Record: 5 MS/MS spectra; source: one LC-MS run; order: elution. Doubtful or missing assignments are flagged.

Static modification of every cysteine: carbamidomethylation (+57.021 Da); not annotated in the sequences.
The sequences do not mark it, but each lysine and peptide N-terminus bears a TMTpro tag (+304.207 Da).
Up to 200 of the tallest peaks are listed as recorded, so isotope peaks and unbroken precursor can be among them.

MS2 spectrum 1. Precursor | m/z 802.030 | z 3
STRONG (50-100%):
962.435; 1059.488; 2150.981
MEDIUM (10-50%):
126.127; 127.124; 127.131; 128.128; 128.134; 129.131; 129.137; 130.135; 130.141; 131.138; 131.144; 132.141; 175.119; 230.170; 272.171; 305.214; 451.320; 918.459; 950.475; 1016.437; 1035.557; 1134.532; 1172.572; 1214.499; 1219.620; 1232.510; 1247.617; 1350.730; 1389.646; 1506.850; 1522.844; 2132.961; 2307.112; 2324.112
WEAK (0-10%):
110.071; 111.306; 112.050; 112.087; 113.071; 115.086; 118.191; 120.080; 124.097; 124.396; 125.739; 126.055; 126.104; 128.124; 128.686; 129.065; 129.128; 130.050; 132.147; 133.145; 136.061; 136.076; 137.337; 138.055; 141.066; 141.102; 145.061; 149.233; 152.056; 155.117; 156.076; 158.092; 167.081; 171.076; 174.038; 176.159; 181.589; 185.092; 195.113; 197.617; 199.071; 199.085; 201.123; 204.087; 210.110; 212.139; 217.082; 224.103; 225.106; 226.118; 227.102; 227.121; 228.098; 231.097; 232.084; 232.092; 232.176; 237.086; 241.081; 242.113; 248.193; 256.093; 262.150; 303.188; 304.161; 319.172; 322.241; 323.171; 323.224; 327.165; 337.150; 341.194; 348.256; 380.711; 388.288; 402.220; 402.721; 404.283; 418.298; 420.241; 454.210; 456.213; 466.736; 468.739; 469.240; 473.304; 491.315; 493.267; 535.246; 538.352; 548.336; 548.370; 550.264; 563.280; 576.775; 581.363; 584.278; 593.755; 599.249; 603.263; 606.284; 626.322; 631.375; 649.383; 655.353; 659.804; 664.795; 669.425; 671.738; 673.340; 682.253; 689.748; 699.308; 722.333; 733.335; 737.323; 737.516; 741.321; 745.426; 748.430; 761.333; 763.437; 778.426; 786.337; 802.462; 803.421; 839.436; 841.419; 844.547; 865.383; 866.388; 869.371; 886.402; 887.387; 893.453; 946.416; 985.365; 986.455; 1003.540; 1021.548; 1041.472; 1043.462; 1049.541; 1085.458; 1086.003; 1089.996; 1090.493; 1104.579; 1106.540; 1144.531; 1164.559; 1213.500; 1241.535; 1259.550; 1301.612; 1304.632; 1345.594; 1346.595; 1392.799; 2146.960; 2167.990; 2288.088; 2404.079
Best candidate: GSRS(+79.97)EDSELPPQMASEGSR
Est. probability: 0.90
Lower-ranked matches: GS(+79.97)RSEDSELPPQMASEGSR (confidence 0.10)
The fragments leave the site open.
Modified residues: phosphorylation on S4
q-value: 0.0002
Source protein: SH3 and PX domain-containing protein 2A (Sh3pxd2a, O89032)
Position in protein: 791-809
Observed mass: 2403.068 Da
Order not shown by the fragments: G1-R3, S4-D6, S15-E16
Annotated peaks (first sequence): 175.119: y1 | 262.150: y2 | 319.172: y3 | 535.246: y5 | 606.284: y6 | 737.323: y7 | 865.383: y8 | 962.435: y9 | 1059.488: y10 | 1172.572: y11 | 1301.612: y12 | 303.188: b3²⁺ | 1016.437: b6 | 1232.510: b8 | 1345.594: b9 | 1043.462: b16²⁺ | 158.092: y1-NH3 | 1041.472: y10-H2O | 402.220: b5-H3PO4²⁺ | 918.459: b6-H3PO4 | 1085.458: b7-H2O | 1134.532: b8-H3PO4 | 1214.499: b8-H2O | 1247.617: b9-H3PO4 | 2404.079: p | 323.171: internal PPQ | 454.210: internal PPQM | 112.087: immonium R-NH3 | 305.214: intact tag | 126.127: tag reporter | 127.124: tag reporter | 127.131: tag reporter | 128.124: tag reporter | 128.128: tag reporter | 128.134: tag reporter | 129.128: tag reporter | 129.131: tag reporter | 129.137: tag reporter | 130.135: tag reporter | 130.141: tag reporter | 131.138: tag reporter | 131.144: tag reporter | 132.141: tag reporter | 132.147: tag reporter | 133.145: tag reporter | 402.721: b5-H3PO4²⁺ M+1 | 1346.595: b9 M+1

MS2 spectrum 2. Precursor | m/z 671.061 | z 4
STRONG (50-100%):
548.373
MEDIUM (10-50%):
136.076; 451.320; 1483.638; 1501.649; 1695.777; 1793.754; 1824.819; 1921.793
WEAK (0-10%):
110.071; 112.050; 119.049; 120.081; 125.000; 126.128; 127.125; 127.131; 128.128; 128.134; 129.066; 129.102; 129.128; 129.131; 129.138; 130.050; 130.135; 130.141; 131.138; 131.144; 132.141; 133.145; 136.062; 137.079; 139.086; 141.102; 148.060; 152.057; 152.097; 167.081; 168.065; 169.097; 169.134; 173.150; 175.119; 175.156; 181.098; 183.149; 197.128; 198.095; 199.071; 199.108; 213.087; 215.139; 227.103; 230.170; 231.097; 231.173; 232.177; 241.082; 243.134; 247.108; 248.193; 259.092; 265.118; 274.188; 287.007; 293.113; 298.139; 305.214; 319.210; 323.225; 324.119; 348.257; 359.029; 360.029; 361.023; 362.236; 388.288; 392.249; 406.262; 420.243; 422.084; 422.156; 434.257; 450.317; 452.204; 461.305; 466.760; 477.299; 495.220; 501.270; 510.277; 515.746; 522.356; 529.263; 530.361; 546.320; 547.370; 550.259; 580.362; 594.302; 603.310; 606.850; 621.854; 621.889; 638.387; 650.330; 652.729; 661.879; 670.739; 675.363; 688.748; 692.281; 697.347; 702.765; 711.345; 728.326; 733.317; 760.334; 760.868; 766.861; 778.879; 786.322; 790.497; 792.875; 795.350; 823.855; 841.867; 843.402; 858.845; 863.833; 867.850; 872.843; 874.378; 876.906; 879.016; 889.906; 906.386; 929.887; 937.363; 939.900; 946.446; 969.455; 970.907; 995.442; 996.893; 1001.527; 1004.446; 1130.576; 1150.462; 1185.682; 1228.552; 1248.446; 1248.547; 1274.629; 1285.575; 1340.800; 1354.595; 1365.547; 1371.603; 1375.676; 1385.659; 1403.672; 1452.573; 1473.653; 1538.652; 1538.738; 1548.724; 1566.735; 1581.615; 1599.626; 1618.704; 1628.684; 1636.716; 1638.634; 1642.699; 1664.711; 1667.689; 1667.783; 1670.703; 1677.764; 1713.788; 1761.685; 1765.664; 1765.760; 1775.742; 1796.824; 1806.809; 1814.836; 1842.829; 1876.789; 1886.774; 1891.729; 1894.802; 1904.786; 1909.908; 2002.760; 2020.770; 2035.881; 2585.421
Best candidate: TAS(+79.97)ETRS(+79.97)EGSEYEEIPK
Est. probability: 0.85
Lower-ranked matches: TASET(+79.97)RS(+79.97)EGSEYEEIPK (confidence 0.10)
The fragments leave the site open.
Modified residues: phosphorylation on S3 and phosphorylation on S7
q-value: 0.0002
Source protein: Protein PRRC2A (Prrc2a, Q7TSC1)
Position in protein: 1081-1097
Observed mass: 2680.215 Da
Order not shown by the fragments: S3-R6, S7-G9, S10-E11, Y12-E13
Annotated peaks (first sequence): 451.320: y1 | 548.373: y2 | 790.497: y4 | 406.262: b1 | 477.299: b2 | 515.746: b6²⁺ | 692.281: b9²⁺ | 1599.626: b11 | 1891.729: b13 | 2020.770: b14 | 530.361: y2-H2O | 546.320: b3-H3PO4 | 675.363: b4-H3PO4 | 466.760: b6-H3PO4²⁺ | 550.259: b7-H3PO4²⁺ | 1228.552: b8-H3PO4 | 1285.575: b9-H3PO4 | 1365.547: b9-H2O | 1452.573: b10-H2O | 1501.649: b11-H3PO4 | 1581.615: b11-H2O | 1664.711: b12-H3PO4 | 872.843: b12-H2O²⁺ | 1793.754: b13-H3PO4 | 937.363: b13-H2O²⁺ | 2002.760: b14-H2O | 2035.881: b15-H3PO4 | 213.087: internal ET-H2O | 215.139: internal EI-CO | 231.097: internal ET | 241.082: internal EE-H2O | 243.134: internal EI | 259.092: internal EE | 265.118: internal EY-CO | 293.113: internal EY | 422.156: internal EYE | 136.076: immonium Y | 305.214: intact tag | 126.128: tag reporter | 127.125: tag reporter | 127.131: tag reporter | 128.128: tag reporter | 128.134: tag reporter | 129.128: tag reporter | 129.131: tag reporter | 129.138: tag reporter | 130.135: tag reporter | 130.141: tag reporter | 131.138: tag reporter | 131.144: tag reporter | 132.141: tag reporter | 133.145: tag reporter | 137.079: immonium Y M+1

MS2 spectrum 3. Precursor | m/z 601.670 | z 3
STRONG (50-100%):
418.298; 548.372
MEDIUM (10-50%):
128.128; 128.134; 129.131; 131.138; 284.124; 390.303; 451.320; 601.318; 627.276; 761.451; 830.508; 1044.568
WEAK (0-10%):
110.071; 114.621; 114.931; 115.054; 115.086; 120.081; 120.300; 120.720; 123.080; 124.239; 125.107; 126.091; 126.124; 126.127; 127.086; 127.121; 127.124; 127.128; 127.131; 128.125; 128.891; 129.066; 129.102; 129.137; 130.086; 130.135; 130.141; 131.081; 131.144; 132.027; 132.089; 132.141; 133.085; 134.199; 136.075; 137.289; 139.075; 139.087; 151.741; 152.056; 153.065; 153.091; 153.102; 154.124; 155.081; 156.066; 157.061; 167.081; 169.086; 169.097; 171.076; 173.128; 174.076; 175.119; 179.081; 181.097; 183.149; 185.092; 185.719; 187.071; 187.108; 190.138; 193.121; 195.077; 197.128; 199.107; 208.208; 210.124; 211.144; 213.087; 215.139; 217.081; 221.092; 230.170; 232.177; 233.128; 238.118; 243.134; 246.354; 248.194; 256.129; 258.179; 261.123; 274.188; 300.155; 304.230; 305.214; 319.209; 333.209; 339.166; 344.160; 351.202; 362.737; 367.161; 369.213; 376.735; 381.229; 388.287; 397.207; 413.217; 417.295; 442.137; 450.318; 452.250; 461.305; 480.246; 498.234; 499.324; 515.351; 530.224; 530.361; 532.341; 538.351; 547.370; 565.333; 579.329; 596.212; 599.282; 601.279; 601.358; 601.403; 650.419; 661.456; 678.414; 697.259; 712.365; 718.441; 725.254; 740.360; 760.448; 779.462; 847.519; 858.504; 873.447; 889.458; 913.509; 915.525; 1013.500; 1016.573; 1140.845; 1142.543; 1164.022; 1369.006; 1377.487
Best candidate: IPYT(+79.97)PGEIPK
Est. probability: 0.99
Lower-ranked matches: n/a
Modified residues: phosphorylation on T4
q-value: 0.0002
Source protein: UDP-glucose 6-dehydrogenase (Ugdh, O70475)
Position in protein: 471-480
Observed mass: 1801.988 Da
Order not shown by the fragments: T4-P5
Annotated peaks: 451.320: y1 | 548.372: y2 | 661.456: y3 | 847.519: y5 | 418.298: b1 | 515.351: b2 | 678.414: b3 | 1013.500: b6 | 1142.543: b7 | 530.361: y2-H2O | 761.451: b4-H3PO4 | 858.504: b5-H3PO4 | 915.525: b6-H3PO4 | 1044.568: b7-H3PO4 | 390.303: a1 | 650.419: a3 | 127.086: internal PG-CO | 155.081: internal PG | 183.149: internal IP-CO | 187.071: internal GE | 211.144: internal IP | 215.139: internal EI-CO | 233.128: internal PY-CO | 243.134: internal EI | 261.123: internal PY | 284.124: internal PGE | 300.155: internal GEI | 397.207: internal PGEI | 442.137: internal PYT(+79.97) | 596.212: internal PYT(+79.97)PG | 725.254: internal PYT(+79.97)PGE | 136.075: immonium Y | 305.214: intact tag | 126.124: tag reporter | 126.127: tag reporter | 127.121: tag reporter | 127.124: tag reporter | 127.128: tag reporter | 127.131: tag reporter | 128.125: tag reporter | 128.128: tag reporter | 128.134: tag reporter | 129.131: tag reporter | 129.137: tag reporter | 130.135: tag reporter | 130.141: tag reporter | 131.138: tag reporter | 131.144: tag reporter | 132.141: tag reporter

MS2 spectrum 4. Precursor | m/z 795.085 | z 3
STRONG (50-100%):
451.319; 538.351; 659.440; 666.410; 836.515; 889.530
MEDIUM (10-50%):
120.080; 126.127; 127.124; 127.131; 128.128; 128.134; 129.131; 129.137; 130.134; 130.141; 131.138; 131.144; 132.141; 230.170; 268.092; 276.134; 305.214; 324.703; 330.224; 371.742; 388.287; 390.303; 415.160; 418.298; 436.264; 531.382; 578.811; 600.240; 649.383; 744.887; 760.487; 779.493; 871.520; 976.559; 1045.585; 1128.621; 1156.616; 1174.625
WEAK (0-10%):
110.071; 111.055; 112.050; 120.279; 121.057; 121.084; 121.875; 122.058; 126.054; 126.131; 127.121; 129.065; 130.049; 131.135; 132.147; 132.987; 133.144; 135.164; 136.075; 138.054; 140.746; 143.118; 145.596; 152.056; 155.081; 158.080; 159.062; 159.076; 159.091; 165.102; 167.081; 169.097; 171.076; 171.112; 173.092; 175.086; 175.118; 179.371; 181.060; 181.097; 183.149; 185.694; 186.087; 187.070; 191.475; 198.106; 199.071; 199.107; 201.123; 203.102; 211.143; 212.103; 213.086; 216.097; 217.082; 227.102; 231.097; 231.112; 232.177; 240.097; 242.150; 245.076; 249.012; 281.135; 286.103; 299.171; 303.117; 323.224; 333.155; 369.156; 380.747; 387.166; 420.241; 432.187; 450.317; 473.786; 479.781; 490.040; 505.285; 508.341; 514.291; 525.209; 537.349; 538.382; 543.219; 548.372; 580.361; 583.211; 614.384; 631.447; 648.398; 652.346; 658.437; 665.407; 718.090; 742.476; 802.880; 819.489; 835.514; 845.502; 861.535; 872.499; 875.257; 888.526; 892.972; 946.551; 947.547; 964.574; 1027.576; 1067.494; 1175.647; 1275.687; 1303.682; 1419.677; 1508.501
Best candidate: LLQTESS(+79.97)EFQGLQSK
Est. probability: 0.90
Lower-ranked matches: LLQTES(+79.97)SEFQGLQSK (confidence 0.05)
The fragments leave the site open.
Modified residues: phosphorylation on S7
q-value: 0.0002
Source protein: Inhibitor of nuclear factor kappa-B kinase-interacting protein (Ikbip, Q9DBZ1)
Position in protein: 75-89
Observed mass: 2382.233 Da
Order not shown by the fragments: S7-F9
Annotated peaks (first sequence): 451.319: y1 | 538.351: y2 | 666.410: y3 | 779.493: y4 | 836.515: y5 | 964.574: y6 | 418.298: b1 | 531.382: b2 | 659.440: b3 | 760.487: b4 | 889.530: b5 | 976.559: b6 | 1419.677: b9 | 648.398: y3-H2O | 649.383: y3-NH3 | 324.703: y3-H2O²⁺ | 819.489: y5-NH3 | 947.547: y6-NH3 | 473.786: y6-H2O²⁺ | 742.476: b4-H2O | 871.520: b5-H2O | 872.499: b5-NH3 | 1045.585: b7-H3PO4 | 1174.625: b8-H3PO4 | 390.303: a1 | 631.447: a3 | 861.535: a5 | 143.118: internal GL-CO | 171.112: internal GL | 186.087: internal QG | 199.071: internal ES-H2O | 203.102: internal TE-CO | 213.086: internal TE-H2O | 216.097: internal QS | 217.082: internal ES | 231.097: internal TE | 242.150: internal LQ | 276.134: internal FQ | 299.171: internal QGL | 333.155: internal FQG | 120.080: immonium F | 305.214: intact tag | 126.127: tag reporter | 126.131: tag reporter | 127.121: tag reporter | 127.124: tag reporter | 127.131: tag reporter | 128.128: tag reporter | 128.134: tag reporter | 129.131: tag reporter | 129.137: tag reporter | 130.134: tag reporter | 130.141: tag reporter | 131.135: tag reporter | 131.138: tag reporter | 131.144: tag reporter | 132.141: tag reporter | 132.147: tag reporter | 133.144: tag reporter | 135.164: tag reporter | 121.084: immonium F M+1

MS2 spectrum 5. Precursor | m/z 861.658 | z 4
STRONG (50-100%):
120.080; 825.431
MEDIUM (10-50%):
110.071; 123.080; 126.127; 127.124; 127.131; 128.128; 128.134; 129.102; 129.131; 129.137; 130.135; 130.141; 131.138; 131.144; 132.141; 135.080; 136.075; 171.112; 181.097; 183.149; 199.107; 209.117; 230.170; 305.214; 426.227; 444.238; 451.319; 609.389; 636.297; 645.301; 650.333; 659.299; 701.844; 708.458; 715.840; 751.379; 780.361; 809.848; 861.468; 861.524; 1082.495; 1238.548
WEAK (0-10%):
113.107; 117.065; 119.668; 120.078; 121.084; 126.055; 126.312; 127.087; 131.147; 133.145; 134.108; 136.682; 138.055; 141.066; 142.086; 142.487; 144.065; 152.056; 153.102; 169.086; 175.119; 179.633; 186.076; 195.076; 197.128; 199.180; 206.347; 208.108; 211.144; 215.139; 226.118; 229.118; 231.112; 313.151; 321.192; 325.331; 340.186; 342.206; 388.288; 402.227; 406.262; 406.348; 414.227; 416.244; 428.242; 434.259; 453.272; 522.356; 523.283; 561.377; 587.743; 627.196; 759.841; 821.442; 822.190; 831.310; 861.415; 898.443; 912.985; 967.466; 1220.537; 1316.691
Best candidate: ESETFS(+79.97)DSS(+79.97)PIEIIDEFPTFVSAK
Est. probability: 0.50
Lower-ranked matches: ESETFSDS(+79.97)S(+79.97)PIEIIDEFPTFVSAK (confidence 0.25); ESETFS(+79.97)DS(+79.97)SPIEIIDEFPTFVSAK (confidence 0.10)
The fragments leave the site open.
Source protein: Reticulon-4 (Rtn4, Q99P72)
Position in protein: 831-854
Observed mass: 3442.603 Da
Annotated peaks (first sequence): 451.319: y1 | 522.356: y2 | 609.389: y3 | 708.458: y4 | 434.259: b1 | 650.333: b3 | 751.379: b4 | 898.443: b5 | 967.466: b6-H3PO4 | 1082.495: b7-H3PO4 | 406.262: a1 | 340.186: internal PIE | 453.272: internal PIEI | 120.080: immonium F | 305.214: intact tag | 126.127: tag reporter | 127.124: tag reporter | 127.131: tag reporter | 128.128: tag reporter | 128.134: tag reporter | 129.131: tag reporter | 129.137: tag reporter | 130.135: tag reporter | 130.141: tag reporter | 131.138: tag reporter | 131.144: tag reporter | 131.147: tag reporter | 132.141: tag reporter | 133.145: tag reporter | 121.084: immonium F M+1

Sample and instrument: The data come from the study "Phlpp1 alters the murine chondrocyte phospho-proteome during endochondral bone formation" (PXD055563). Taxon: Mus musculus. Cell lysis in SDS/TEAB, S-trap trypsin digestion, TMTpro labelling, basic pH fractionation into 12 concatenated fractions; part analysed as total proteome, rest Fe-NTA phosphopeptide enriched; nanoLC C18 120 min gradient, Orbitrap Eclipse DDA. The sample: material: chondrocytes; extract: phosphopeptide enriched (Fe-NTA); fraction: 03. Protease used: trypsin.